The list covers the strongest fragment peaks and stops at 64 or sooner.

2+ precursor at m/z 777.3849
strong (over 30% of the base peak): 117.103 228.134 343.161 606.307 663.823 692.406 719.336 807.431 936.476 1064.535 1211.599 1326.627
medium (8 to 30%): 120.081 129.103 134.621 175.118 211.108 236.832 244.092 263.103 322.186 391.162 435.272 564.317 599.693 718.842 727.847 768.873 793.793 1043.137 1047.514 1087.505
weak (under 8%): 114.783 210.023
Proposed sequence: VQDFQEDKELFR - 99%
Mods: none | Theoretical neutral mass: 1552.7522 Da | Error: +2.0 ppm | Bond coverage: 11 of 11 | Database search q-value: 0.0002 | From protein: Phytanoyl-CoA dioxygenase, peroxisomal (PHYH, O14832) | Measured neutral mass: 1552.755 Da | Residues the ladder does not order: none
Peaks accounted for:
  175.118 y1
  322.186 y2
  435.272 y3
  564.317 y4
  692.406 y5
  807.431 y6
  936.476 y7
  1064.535 y8
  1211.599 y9
  606.307 y9²⁺
  1326.627 y10
  663.823 y10²⁺
  727.847 y11²⁺
  228.134 b2
  343.161 b3
  1047.514 y8-NH3
  718.842 y11-H2O²⁺
  719.336 y11-NH3²⁺
  211.108 b2-NH3
  768.873 precursor-NH3²⁺
  244.092 internal-QD
  263.103 internal-DF
  391.162 internal-QDF
  120.081 Imm-F

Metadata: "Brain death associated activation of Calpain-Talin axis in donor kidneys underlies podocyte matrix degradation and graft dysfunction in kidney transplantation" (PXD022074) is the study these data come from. Species sampled: Homo sapiens. The sample: run type: fraction series; material: kidney cortex biopsy, pooled; fraction: gel slice 16. Protein digestion was performed with trypsin. Run on Q Exactive HF.